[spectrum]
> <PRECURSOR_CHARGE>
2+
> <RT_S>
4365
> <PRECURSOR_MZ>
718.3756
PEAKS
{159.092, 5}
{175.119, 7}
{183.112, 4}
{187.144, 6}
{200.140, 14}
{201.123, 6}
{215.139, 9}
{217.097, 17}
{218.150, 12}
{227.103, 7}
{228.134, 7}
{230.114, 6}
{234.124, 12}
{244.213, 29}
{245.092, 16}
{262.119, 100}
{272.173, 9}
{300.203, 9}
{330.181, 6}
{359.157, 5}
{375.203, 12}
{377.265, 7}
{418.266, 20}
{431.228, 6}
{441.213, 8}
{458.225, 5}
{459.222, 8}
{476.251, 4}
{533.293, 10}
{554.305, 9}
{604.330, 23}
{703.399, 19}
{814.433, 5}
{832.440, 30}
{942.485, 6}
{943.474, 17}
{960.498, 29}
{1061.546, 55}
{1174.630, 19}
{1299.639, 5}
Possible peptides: {"FNLTQEVADSLAK": 0.99}
PTMs: none
Elemental formula: C63H102N16O22
Monoisotopic mass: 1434.7355 Da
Error: +0.8 ppm
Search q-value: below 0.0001
Species: Entamoeba histolytica
Residues the ladder does not order: F1-N2, S10-L11, A12-K13
Explained peaks:
- 218.150: y2
- 418.266: y4
- 533.293: y5
- 604.330: y6
- 703.399: y7
- 832.440: y8
- 960.498: y9
- 1061.546: y10
- 1174.630: y11
- 262.119: b2
- 375.203: b3
- 476.251: b4
- 200.140: y2-H2O
- 201.123: y2-NH3
- 814.433: y8-H2O
- 942.485: y9-H2O
- 943.474: y9-NH3
- 245.092: b2-NH3
- 459.222: b4-NH3
- 234.124: a2
- 187.144: internal LT-CO
- 215.139: internal LT
- 228.134: internal NL
- 230.114: internal TQ
- 359.157: internal TQE
- 458.225: internal TQEV

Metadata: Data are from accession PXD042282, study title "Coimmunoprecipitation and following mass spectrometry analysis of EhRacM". Taxonomy: Entamoeba histolytica HM-1:IMSS. enzyme=trypsin. Instrument | Orbitrap Fusion Lumos.